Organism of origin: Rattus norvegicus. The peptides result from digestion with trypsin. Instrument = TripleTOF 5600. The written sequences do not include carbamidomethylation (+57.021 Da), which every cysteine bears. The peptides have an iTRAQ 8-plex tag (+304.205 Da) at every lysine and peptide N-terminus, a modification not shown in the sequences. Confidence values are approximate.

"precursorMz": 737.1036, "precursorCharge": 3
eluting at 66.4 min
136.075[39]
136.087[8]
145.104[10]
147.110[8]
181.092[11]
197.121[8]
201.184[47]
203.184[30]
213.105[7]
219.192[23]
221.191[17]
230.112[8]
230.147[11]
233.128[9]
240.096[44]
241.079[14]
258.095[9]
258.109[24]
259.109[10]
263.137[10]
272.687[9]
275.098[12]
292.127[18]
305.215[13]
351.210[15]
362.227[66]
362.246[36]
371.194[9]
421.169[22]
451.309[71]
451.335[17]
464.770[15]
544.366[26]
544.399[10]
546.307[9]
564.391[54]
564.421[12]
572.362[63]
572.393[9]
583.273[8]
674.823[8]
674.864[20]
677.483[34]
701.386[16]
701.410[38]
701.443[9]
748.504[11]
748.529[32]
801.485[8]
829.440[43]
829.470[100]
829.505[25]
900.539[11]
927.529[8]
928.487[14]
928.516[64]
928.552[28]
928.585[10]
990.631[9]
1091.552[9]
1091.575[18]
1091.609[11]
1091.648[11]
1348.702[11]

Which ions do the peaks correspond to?
677.48 y3, 748.53 y4, 990.63 y6, 572.36 b3, 701.41 b4, 829.47 b5, 928.55 b6, 1091.61 b7, 1348.70 b9, 544.37 a3, 900.54 a6, 371.19 internal-IEQ, 421.17 internal-YQE, 136.08 imm. Y

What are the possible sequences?
GPIEQVYQEIAILK
Match confidence: almost certain, 99%

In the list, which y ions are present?
y3, y4 and y6.

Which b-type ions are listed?
b3, b4, b5, b6, b7 and b9.

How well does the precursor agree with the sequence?
The theoretical m/z is 737.1066, which gives an error of -4.1 ppm.